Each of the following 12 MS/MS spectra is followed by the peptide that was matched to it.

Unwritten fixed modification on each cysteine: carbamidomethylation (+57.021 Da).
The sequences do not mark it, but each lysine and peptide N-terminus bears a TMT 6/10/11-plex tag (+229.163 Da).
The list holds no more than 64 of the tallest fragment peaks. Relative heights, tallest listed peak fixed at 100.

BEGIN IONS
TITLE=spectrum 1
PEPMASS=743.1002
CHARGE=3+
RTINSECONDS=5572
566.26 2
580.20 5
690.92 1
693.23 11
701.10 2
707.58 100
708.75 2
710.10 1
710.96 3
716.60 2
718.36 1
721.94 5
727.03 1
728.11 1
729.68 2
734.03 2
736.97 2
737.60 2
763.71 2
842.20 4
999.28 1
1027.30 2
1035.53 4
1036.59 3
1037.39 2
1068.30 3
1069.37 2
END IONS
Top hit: TLQETKPEPPVNFLR
Confidence: 90%
Precursor mass error: +0.4 ppm; Bonds covered: 2 of 14
Ion assignments:
b8++ 693.23
b6++ 580.20
y7 842.20
y9 1068.30
precursor-H2O+++ 736.97
y9 isotope 1069.37

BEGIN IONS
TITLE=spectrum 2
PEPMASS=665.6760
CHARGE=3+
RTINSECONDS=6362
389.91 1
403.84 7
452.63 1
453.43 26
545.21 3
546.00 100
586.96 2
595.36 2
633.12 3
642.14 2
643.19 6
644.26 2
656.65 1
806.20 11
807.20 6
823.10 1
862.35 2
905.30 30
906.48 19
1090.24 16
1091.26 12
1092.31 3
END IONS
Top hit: LWNYVPGLT(ph)PCLPR
Confidence: 90%
Precursor mass error: +0.5 ppm; Bonds covered: 4 of 13
Ion assignments:
y9++ 546.00
b5 905.30
b5++ 453.43
b5 isotope 906.48
y9 1090.24
y9 isotope 1091.26
b3 643.19
precursor-H3PO4+++ 633.12
y4 545.21
b3 isotope 644.26
y5 642.14

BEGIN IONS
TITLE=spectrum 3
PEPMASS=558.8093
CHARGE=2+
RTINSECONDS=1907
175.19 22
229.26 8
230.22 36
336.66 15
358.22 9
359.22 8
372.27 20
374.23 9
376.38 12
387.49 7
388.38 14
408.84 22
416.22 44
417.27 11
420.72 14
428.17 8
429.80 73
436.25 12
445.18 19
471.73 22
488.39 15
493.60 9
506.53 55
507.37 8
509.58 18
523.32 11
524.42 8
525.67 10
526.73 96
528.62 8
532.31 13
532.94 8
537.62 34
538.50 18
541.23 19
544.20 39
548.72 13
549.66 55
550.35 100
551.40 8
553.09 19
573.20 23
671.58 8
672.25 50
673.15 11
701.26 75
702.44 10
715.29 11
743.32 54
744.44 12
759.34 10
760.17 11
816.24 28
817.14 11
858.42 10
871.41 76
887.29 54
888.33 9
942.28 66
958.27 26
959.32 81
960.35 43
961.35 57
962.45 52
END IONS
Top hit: WQQAQAR
Confidence: 99%
Precursor mass error: +0.1 ppm; Bonds covered: 6 of 6
Ion assignments:
b5 871.41
y6 701.26
b6 942.28
precursor-H2O++ 549.66
b4 743.32
b3 672.25
b1 416.22
b2 544.20
y5 573.20
y4 445.18
b4 isotope 744.44
b3 isotope 673.15
a4 715.29
b1 isotope 417.27
y6 isotope 702.44
y3 374.23
y4-NH3 428.17

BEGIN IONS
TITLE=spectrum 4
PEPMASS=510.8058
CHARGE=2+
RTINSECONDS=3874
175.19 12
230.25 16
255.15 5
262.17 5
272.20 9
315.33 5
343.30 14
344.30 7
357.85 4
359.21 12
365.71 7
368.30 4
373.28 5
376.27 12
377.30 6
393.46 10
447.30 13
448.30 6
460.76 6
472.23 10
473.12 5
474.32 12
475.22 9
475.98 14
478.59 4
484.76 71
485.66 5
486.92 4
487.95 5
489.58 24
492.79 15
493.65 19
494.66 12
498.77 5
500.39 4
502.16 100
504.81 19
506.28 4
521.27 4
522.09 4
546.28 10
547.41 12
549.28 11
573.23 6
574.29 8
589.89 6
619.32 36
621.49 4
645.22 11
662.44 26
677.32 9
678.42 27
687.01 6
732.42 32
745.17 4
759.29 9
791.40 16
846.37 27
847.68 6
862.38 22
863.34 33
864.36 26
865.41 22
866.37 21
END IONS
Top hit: YVGLSPR
Confidence: 98%
Precursor mass error: +0.4 ppm; Bonds covered: 4 of 6
Ion assignments:
precursor-H2O++ 502.16
b6 846.37
b4 662.44
y3 359.21
y1 175.19
b2-H2O 474.32
b3 549.28
y4 472.23
y2 272.20
y2-NH3 255.15
a3 521.27

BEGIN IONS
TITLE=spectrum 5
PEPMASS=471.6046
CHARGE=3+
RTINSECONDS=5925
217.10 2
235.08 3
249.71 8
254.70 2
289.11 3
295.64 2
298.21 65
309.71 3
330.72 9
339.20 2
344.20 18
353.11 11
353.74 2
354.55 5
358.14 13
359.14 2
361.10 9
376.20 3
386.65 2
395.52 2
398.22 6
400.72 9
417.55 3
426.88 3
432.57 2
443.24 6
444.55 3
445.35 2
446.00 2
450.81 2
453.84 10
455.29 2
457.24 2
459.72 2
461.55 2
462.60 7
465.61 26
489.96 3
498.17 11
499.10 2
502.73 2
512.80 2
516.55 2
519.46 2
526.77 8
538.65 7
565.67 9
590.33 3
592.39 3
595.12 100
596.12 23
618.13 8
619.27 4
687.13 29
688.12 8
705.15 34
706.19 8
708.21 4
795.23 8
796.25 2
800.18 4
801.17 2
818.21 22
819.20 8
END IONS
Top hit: QLFSLPHWR
Confidence: 99%
Precursor mass error: -0.5 ppm; Bonds covered: 6 of 8
Ion assignments:
y4 595.12
y4++ 298.21
b4 705.15
precursor-H2O+++ 465.61
y4 isotope 596.12
b5 818.21
b1 358.14
b4++ 353.11
y3 498.17
y2 361.10
b5-H2O++ 400.72
b4 isotope 706.19
b3 618.13
b5 isotope 819.20
b7++ 526.77
y6 795.23
y6++ 398.22
a2 443.24
y5++ 354.55
b3 isotope 619.27
y5 708.21
y6 isotope 796.25
b1 isotope 359.14
y3 isotope 499.10

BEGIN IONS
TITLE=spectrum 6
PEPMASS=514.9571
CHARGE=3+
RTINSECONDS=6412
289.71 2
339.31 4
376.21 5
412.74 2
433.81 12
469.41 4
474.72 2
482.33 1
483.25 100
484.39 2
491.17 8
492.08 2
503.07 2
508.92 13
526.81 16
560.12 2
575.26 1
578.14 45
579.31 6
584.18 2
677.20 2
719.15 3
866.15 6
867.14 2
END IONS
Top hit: DFINFVSDK
Confidence: 99%
Precursor mass error: -0.0 ppm; Bonds covered: 5 of 8
Ion assignments:
b6++ 483.25
y3 578.14
b7++ 526.81
precursor-H2O+++ 508.92
b5++ 433.81
y2 491.17
y3 isotope 579.31
b5 866.15
y1 376.21
y4++ 339.31
b4 719.15
y3-H2O 560.12
y4 677.20
b5 isotope 867.14
y5++ 412.74

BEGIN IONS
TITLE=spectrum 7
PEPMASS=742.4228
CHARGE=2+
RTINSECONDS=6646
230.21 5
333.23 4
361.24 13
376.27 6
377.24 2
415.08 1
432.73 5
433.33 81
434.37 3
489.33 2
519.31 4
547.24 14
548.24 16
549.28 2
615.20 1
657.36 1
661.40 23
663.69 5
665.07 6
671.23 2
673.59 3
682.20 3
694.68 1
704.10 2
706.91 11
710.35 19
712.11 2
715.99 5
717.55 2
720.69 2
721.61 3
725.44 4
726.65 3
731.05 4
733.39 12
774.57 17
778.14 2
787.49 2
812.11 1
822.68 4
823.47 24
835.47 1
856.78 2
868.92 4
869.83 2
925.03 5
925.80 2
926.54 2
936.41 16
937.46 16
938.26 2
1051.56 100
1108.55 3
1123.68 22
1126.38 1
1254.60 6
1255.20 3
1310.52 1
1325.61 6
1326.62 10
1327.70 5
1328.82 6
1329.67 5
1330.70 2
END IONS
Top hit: MWYLLDGK
Confidence: 99%
Precursor mass error: -0.0 ppm; Bonds covered: 7 of 7
Ion assignments:
b6 1051.56
y2 433.33
b4 823.47
y4 661.40
y7 1123.68
b3 710.35
y5 774.57
y3 548.24
b5 936.41
b2 547.24
b1 361.24
precursor-H2O++ 733.39
y1 376.27
a1 333.23
a2 519.31
b7 1108.55
y2 isotope 434.37
y1 isotope 377.24
y3 isotope 549.28

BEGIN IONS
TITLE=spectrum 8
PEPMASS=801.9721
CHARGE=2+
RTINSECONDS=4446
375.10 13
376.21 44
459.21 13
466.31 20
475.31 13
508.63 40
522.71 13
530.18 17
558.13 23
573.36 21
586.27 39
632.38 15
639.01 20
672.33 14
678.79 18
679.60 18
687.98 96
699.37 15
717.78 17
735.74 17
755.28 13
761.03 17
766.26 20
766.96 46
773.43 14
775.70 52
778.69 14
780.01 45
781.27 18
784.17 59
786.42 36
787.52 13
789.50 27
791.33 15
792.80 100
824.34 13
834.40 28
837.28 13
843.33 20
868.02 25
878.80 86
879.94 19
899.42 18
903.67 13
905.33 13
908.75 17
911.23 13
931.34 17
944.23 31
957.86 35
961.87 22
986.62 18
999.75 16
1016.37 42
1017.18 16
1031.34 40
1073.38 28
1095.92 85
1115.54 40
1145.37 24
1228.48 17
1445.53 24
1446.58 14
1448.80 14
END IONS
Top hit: TQASSNLLALVTR
Confidence: 90%
Precursor mass error: -0.4 ppm; Bonds covered: 7 of 12
Ion assignments:
precursor-H2O++ 792.80
b9 1115.54
y8 899.42
y9 986.62
b7 931.34
b3 530.18
y6 672.33
y3 375.10
b2 459.21

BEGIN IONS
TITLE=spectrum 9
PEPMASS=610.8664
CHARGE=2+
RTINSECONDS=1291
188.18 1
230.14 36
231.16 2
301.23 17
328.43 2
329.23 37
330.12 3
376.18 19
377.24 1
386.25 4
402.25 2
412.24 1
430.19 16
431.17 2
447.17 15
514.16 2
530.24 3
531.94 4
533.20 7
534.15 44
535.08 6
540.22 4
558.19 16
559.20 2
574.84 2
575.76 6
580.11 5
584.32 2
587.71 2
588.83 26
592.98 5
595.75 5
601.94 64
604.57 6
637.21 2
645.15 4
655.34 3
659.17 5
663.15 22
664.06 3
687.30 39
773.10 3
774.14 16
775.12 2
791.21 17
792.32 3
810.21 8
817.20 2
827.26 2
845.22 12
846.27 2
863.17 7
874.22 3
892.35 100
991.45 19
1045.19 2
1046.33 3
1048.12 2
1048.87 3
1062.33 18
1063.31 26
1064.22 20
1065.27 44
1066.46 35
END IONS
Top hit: VTQESAK
Confidence: 99%
Precursor mass error: +0.4 ppm; Bonds covered: 6 of 6
Ion assignments:
y6 892.35
precursor-H2O++ 601.94
y3 534.15
b4 687.30
b1 329.23
y4 663.15
y1 376.18
y5 791.21
a1 301.23
b3 558.19
b5 774.14
b2 430.19
y2 447.17
b6 845.22
y3 isotope 535.08
a4 659.17
y4-H2O 645.15
b3-H2O 540.22
y4 isotope 664.06
y5 isotope 792.32
a3 530.24
y6-H2O 874.22
b3 isotope 559.20
b6-H2O 827.26
b5 isotope 775.12
b6 isotope 846.27
b2 isotope 431.17
y1 isotope 377.24

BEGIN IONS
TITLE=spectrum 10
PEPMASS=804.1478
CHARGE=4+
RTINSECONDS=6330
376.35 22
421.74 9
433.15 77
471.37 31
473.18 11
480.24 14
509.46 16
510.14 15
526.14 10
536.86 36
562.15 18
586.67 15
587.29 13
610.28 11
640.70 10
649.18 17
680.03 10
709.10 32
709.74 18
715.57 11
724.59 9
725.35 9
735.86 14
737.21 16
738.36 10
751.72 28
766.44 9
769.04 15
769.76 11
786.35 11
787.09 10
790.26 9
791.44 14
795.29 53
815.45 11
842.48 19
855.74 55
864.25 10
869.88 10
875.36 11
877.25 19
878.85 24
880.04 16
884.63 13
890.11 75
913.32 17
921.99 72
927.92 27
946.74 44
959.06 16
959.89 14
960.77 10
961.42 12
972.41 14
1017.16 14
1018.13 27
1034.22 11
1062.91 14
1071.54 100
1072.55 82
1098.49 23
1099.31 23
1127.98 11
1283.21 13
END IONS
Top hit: LDSVESVLPYEYTAFDFCQASEGK
Confidence: 90%
Precursor mass error: -0.3 ppm; Bonds covered: 9 of 23
Ion assignments:
y16++ 1071.54
y2 433.15
b14-H2O++ 890.11
y12++ 795.29
b8++ 536.86
y10++ 709.10
y13++ 877.25
y3 562.15
y4 649.18
b15++ 972.41
b20++ 1283.21
y17++ 1127.98

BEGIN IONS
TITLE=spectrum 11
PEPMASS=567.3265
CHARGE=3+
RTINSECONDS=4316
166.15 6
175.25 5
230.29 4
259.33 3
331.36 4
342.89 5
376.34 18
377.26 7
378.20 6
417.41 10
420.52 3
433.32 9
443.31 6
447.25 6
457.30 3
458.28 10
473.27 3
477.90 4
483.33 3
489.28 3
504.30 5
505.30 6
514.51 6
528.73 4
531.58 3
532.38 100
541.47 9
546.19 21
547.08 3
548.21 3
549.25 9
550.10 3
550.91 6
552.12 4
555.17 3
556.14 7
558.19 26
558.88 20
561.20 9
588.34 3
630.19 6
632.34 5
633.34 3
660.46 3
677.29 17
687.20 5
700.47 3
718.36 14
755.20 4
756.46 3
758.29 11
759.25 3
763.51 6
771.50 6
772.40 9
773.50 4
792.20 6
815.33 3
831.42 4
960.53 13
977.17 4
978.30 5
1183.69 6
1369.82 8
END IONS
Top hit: AAAIQAISLDADRR
Confidence: 90%
Precursor mass error: -0.2 ppm; Bonds covered: 7 of 13
Ion assignments:
y10-H2O+++ 376.34
b12 1369.82
b13++ 763.51
b10 1183.69
b3 443.31
y2++ 166.15
y5 632.34
y1 175.25
y2 331.36
y4++ 259.33
y13++ 700.47
y8++ 473.27

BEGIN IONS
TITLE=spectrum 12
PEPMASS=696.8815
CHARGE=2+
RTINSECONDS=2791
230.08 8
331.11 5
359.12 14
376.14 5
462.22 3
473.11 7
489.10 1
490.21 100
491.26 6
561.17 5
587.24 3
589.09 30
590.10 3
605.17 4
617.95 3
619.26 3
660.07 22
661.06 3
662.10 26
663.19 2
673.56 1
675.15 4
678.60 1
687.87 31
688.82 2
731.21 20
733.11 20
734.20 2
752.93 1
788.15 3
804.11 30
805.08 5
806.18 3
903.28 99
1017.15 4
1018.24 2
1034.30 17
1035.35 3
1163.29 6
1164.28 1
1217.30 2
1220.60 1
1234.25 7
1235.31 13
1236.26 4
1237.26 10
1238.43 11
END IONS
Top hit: EMVAAGDNK
Confidence: 99%
Precursor mass error: +0.0 ppm; Bonds covered: 8 of 8
Ion assignments:
y2 490.21
y7 903.28
precursor-H2O++ 687.87
y6 804.11
b3 589.09
y4 662.10
b4 660.07
b5 731.21
y5 733.11
y8 1034.30
b1 or y1-NH3 359.12
y2 isotope 491.26
y6 isotope 805.08
a3 561.17
y1 376.14
a1 331.11
y3 605.17
b8 1017.15
b6 788.15
y8 isotope 1035.35
b3 isotope 590.10
a2 462.22
b4 isotope 661.06
y3-H2O 587.24
b8 isotope 1018.24
y5 isotope 734.20
y4 isotope 663.19

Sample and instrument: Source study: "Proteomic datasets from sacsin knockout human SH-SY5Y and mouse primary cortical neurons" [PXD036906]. Sample from Mus musculus. Enzyme: trypsin. Ions fragmented via CID. Fragment masses are of low resolution, good to about 0.5 m/z.